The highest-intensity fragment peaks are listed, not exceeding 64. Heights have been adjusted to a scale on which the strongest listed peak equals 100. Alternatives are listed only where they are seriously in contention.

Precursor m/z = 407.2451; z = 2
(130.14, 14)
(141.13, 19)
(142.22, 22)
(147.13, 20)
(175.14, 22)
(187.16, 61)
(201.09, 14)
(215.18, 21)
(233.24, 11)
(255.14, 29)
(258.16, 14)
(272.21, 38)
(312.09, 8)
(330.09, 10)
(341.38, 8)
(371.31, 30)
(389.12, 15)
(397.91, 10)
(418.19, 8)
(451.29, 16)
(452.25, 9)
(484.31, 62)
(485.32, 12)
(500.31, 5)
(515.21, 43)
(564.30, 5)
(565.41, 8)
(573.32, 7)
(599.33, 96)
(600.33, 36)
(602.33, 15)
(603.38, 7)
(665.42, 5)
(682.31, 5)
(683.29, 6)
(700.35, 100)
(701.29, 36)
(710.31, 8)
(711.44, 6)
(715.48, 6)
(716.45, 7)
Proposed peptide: ITDIVPR [98%]
PTMs: none
Formula: C36H64N10O11
Precursor error: +0.1 ppm
Matched intensity: 66%
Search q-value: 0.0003
Observed mass: 812.476 Da
Stretches of unproven order: none
Explained peaks: 175.14 -> y1; 272.21 -> y2; 371.31 -> y3; 484.31 -> y4; 599.33 -> y5; 700.35 -> y6; 215.18 -> b2; 330.09 -> b3; 255.14 -> y2-NH3; 682.31 -> y6-H2O; 683.29 -> y6-NH3; 312.09 -> b3-H2O; 187.16 -> a2; 485.32 -> y4+i; 600.33 -> y5+i; 701.29 -> y6+i

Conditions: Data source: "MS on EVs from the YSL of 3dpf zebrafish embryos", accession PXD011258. The sample was sourced from Danio rerio. Recorded for this sample: material: extracellular vesicles. Digested with trypsin. The instrument in this experiment was LTQ Orbitrap; ions were fragmented by HCD. Fragments were measured at unit resolution, so match them within 0.5 m/z.